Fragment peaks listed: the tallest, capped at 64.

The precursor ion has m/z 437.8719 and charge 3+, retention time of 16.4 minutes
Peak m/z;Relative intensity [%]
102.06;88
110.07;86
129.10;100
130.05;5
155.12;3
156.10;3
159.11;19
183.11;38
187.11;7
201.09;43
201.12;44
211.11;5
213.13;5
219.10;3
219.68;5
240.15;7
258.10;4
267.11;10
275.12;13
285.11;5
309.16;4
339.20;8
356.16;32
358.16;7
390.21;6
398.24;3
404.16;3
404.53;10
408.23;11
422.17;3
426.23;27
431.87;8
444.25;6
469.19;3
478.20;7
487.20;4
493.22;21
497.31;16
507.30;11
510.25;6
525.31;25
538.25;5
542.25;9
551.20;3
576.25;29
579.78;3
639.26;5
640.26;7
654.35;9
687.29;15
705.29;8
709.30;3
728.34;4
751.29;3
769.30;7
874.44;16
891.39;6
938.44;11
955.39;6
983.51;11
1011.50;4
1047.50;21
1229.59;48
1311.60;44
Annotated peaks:
| m/z | ion |
|---|---|
| 219.10 | y(2) +EA |
| 356.16 | y(3) +H |
| 493.22 | y(4) +H |
| 640.26 | y(5) +M[Oxidation] |
| 769.30 | y(6) +E |
| 955.39 | y(8) +SV |
| 478.20 | y(8)^2 |
| 542.25 | y(9)^2 +K |
| 444.25 | b(4) |
| 201.09 | y(2)-H2O |
| 576.25 | y(5)-CH4SO |
| 751.29 | y(6)-H2O |
| 891.39 | y(8)-CH4SO |
| 469.19 | y(8)-H2O^2 |
| 510.25 | y(9)-CH4SO^2 |
| 211.11 | b(2)-H2O |
| 339.20 | b(3)-H2O |
| 426.23 | b(4)-H2O |
| 525.31 | b(5)-H2O |
| 654.35 | b(6)-H2O |
| 938.44 | b(8)-H2O |
| 538.25 | b(9)-H2O^2 |
| 102.06 | a(1) |
| 201.12 | a(2) |
| 431.87 | parent-H2O^3 |
| 1311.60 | parent |
| 159.11 | internal SV-CO |
| 187.11 | internal SV |
| 267.11 | internal HE |
| 275.12 | internal HH |
| 110.07 | immonium H |
What it could be: {"EVKSVEM[Oxidation]HHEA": "99%"}
Theoretical neutral mass: 1310.5925 Da
Matched intensity: 60%
Backbone bonds with an ion: 8 of 10
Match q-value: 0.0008
Measured neutral mass: 1310.594 Da
Stretches of unproven order: E1-V2, E10-A11

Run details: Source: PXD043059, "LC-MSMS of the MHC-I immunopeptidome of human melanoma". Taxon: Homo sapiens. Experimental condition: extract: MHC class I immunoprecipitated peptides. The samples were not digested with a protease. Source instrument: orbitrap.